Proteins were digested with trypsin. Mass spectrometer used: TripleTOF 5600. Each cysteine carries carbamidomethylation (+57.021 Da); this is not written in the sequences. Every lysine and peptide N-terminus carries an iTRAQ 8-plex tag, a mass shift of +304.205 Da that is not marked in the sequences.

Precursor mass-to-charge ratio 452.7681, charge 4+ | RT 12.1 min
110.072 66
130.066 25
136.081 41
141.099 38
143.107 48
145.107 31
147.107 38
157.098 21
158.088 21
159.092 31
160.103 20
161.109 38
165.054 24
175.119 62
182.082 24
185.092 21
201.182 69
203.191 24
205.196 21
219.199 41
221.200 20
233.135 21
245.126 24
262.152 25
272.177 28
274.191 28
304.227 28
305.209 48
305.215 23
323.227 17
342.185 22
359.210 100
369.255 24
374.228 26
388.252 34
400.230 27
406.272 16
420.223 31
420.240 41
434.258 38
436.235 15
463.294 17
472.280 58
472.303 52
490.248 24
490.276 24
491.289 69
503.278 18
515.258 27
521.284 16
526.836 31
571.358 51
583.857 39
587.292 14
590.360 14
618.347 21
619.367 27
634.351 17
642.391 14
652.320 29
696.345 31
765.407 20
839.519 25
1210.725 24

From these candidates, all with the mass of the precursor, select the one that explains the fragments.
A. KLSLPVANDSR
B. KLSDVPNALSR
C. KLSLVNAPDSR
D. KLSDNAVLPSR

D (KLSDNAVLPSR). How many b and y ions match? 4 for A, 5 for B, 4 for C and 11 for D.

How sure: 99%
Fragment annotation: 359.210 is y3, 175.119 is y1, 472.280 is y4, 571.358 is y5, 583.857 is b5 2+, 526.836 is b4 2+, 619.367 is b6 2+, 262.152 is y2, 245.126 is y2-NH3, 369.255 is b1 2+, 305.215 is cleaved tag, 436.235 is y8 2+, 642.391 is y6